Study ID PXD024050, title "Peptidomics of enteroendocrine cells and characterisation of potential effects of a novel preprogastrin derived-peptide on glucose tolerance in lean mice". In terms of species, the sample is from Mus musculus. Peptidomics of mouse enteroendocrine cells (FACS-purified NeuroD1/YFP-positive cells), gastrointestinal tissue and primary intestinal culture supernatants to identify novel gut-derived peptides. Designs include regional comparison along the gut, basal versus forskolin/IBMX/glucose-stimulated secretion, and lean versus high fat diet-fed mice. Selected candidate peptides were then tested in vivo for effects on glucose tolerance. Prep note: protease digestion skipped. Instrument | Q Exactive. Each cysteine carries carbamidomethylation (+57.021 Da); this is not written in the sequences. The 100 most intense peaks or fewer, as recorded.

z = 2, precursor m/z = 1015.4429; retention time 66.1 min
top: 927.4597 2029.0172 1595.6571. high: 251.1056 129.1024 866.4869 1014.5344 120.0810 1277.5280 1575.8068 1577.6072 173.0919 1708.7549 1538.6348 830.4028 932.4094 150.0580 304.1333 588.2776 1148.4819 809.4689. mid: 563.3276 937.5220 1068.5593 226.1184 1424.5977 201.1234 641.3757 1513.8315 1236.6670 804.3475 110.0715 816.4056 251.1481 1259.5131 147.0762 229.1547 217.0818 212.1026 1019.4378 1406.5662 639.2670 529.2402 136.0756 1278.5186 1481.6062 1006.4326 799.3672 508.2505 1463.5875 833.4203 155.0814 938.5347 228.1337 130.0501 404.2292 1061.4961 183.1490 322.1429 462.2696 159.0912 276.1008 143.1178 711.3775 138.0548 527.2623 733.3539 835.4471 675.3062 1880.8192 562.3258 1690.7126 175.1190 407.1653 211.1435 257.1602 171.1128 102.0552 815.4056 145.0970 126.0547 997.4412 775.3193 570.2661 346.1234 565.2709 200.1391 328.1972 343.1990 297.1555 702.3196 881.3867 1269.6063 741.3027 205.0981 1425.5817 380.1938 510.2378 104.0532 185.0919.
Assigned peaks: 150.0580 (y1 +M); 251.1056 (y2 +T); 322.1429 (y3 +A); 588.2776 (b5); 675.3062 (b6 +S); 804.3475 (b7 +E); 932.4094 (b8 +Q); 1019.4378 (b9 +S); 1148.4819 (b10 +E); 1277.5280 (b11 +E); 639.2670 (b11 2+); 1424.5977 (b12 +F); 1481.6062 (b13 +G); 741.3027 (b13 2+); 1538.6348 (b14 +G); 1595.6571 (b15 +G); 1708.7549 (b16 +I); 1880.8192 (b18 +AT); 304.1333 (y3-H2O); 1425.5817 (y14-NH3); 570.2661 (b5-H2O); 1259.5131 (b11-H2O); 1406.5662 (b12-H2O); 1463.5875 (b13-H2O); 1690.7126 (b16-H2O); 881.3867 (b17-H2O 2+); 1006.4326 (prec-H2O 2+); 228.1337 (internal GGI); 343.1990 (internal GIAT); 346.1234 (internal ESE); 102.0552 (imm. E); 104.0532 (imm. M); 120.0810 (imm. F); 159.0912 (imm. W)
Leading candidate: KGWSESEQSEEFGGGIATM, high
Modified residues: none
Calculated monoisotopic mass: 2028.8735 Da
Backbone bonds with an ion: 14 of 18
Observed mass: 2028.871 Da
Order not fixed by the main ion series: K1-E5